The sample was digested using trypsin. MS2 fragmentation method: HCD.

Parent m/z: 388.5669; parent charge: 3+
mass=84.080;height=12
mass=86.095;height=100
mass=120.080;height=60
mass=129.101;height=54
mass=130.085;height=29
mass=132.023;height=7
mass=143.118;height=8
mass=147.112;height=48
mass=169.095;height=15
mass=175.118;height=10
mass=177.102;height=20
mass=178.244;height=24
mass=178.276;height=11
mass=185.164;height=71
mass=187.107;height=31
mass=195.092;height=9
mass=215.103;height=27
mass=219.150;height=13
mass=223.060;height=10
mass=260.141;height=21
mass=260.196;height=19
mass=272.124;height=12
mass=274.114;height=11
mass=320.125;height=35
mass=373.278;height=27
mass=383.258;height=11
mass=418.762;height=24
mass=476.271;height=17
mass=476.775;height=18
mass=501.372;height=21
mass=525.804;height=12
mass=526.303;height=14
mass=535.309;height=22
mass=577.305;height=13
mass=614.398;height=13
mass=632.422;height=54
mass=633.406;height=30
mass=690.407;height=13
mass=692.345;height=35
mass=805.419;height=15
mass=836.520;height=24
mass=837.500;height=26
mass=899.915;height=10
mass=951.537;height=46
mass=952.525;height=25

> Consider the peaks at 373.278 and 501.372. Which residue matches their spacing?
gap=128.094; residue=lysine (K); residue mass=128.095

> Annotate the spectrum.
84.080 is immonium K-NH3; 86.095 is immonium L/I; 120.080 is immonium F; 129.101 is y1-H2O; 130.085 is y1-NH3; 147.112 is y1; 185.164 is a2; 187.107 is int. VD-CO; 215.103 is int. VD; 260.141 is int. MK; 260.196 is y2; 272.124 is int. VDG; 320.125 is int. DGF; 373.278 is y3; 418.762 is y7++; 476.271 is y8++; 476.775 is y8++ isotope; 501.372 is y4; 525.804 is y9++; 526.303 is y9++ isotope; 632.422 is y5; 836.520 is y7; 951.537 is y8

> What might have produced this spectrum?
IVDGFMKLLK (confidence 99%)

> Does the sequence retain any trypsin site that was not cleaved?
1, on the C-terminal side of K7.